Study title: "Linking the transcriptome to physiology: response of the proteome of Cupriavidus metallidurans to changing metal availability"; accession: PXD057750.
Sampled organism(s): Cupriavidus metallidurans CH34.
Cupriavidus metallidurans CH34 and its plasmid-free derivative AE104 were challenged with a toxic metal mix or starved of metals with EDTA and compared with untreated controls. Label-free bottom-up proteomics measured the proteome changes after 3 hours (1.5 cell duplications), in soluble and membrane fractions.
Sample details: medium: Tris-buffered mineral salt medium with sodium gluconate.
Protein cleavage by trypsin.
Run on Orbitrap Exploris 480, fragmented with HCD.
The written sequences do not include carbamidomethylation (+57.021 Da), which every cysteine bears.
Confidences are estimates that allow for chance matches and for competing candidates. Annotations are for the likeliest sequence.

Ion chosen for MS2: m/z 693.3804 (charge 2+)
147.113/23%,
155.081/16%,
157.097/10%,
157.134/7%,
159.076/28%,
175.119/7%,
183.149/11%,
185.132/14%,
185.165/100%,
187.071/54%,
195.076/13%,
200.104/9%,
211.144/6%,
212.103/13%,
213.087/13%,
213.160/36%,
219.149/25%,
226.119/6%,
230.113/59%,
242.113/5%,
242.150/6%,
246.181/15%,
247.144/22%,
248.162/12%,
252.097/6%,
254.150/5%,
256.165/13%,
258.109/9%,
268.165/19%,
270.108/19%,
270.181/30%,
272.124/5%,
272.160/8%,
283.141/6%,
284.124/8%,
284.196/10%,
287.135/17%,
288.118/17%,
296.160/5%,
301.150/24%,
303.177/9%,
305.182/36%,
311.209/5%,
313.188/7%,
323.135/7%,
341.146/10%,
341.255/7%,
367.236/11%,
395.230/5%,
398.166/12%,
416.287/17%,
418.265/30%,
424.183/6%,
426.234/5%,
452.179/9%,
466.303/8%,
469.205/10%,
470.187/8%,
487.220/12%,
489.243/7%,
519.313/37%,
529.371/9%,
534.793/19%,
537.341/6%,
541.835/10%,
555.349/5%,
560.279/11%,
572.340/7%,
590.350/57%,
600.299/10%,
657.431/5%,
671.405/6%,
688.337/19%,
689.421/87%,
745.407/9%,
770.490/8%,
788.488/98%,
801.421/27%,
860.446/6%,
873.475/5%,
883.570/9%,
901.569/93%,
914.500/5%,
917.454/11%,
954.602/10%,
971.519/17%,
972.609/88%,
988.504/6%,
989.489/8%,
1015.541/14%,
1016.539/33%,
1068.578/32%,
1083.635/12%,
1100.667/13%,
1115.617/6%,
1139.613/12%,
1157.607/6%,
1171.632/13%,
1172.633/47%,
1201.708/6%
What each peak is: 175.119: y1; 303.177: y2; 489.243: y4; 560.279: y5; 688.337: y6; 801.421: y7; 914.500: y8; 971.519: y9; 1068.578: y10; 534.793: y10 2+; 1139.613: y11; 247.144: b2; 219.149: a2
ID: FVAPGILQAGEQR [high]
Modified residues: none; Molecular formula: C62H100N18O18; Calculated mass: 1384.7463 Da; Explained intensity: 12%; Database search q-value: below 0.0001; Measured neutral mass: 1384.746 Da